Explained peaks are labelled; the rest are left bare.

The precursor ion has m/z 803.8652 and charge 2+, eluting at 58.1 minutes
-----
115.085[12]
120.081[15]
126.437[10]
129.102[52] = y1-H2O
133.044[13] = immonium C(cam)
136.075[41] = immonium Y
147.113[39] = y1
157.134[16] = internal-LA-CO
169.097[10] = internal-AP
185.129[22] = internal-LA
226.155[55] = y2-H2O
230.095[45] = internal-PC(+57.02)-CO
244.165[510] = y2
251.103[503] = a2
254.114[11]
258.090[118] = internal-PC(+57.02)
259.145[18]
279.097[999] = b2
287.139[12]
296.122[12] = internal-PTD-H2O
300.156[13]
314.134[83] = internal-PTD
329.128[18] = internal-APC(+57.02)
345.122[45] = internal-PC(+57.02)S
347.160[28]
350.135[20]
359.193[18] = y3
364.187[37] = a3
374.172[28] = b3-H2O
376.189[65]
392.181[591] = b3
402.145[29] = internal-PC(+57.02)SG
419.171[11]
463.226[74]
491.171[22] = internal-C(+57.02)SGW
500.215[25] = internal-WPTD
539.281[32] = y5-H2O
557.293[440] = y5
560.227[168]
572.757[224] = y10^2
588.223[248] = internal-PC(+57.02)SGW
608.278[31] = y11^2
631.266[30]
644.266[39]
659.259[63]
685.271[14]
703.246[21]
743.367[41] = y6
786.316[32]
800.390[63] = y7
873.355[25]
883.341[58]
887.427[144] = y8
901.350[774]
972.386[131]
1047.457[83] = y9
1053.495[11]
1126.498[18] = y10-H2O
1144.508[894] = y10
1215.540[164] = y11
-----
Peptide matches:
#1 DYLAPC(+57.02)SGWPTDPK, 0.99
Chemical formula: C72H103N17O23S | Theoretical neutral mass: 1605.7133 Da | Precursor mass error: +1.6 ppm | Intensity explained: 78% | Bonds covered: 11 of 13 | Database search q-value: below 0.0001 | Protein match: Methyltransferase (SMACR_07622, A0A8S8ZDI5) | Residues: 323-336 | Measured neutral mass: 1605.716 Da

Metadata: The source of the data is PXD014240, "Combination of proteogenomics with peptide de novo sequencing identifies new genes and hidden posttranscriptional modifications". Sample from Sordaria macrospora. Sample details: strain: R19027 (wild type); genotype: wild type; genome: PRJNA391581; material: mycelium; time: 7 days; medium: BMM liquid medium; method: trypsin digestion, pH 8. Proteolysis was carried out with trypsin.